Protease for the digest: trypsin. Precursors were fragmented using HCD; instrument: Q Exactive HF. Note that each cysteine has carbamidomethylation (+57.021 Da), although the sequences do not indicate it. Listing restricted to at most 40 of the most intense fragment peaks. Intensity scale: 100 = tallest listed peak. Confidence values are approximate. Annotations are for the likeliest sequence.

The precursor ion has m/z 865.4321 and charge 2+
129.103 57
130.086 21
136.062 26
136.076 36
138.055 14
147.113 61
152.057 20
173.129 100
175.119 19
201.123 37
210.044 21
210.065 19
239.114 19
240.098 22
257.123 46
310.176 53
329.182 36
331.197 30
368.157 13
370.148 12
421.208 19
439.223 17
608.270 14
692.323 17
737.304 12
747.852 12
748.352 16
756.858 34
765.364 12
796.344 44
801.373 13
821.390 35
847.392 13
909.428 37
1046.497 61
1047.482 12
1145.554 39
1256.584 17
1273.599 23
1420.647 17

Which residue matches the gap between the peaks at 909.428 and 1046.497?
Peak-to-peak difference 137.069; matches histidine (H), residue mass 137.059.

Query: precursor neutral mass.
It is 1728.850 Da, since (m/z − 1.00728) × 2 gives that value.

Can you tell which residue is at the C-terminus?
K, lysine.

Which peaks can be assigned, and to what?
y1 +K (147.11), y2 +Y (310.18), y3 +E (439.22), y6 +NQD (796.34), y7 +L (909.43), y8 +H (1046.50), y9 +V (1145.55), y10 +Q (1273.60), y12^2 +QQ (765.36), b2 +TV (201.12), b3 +Q (329.18), y1-H2O (129.10), y1-NH3 (130.09), y3-H2O (421.21), y10-NH3 (1256.58), y12-NH3^2 (756.86), a2 (173.13), internal-QQ (257.12), Imm-Y (136.08)

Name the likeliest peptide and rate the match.
TVQQQVHLNQDEYK - near certain

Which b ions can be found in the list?
b2 and b3.

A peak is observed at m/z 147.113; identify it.
The ion y1 gives the peak at m/z 147.113; it corresponds to the last residue (K), charge 1+.

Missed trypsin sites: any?
There are none.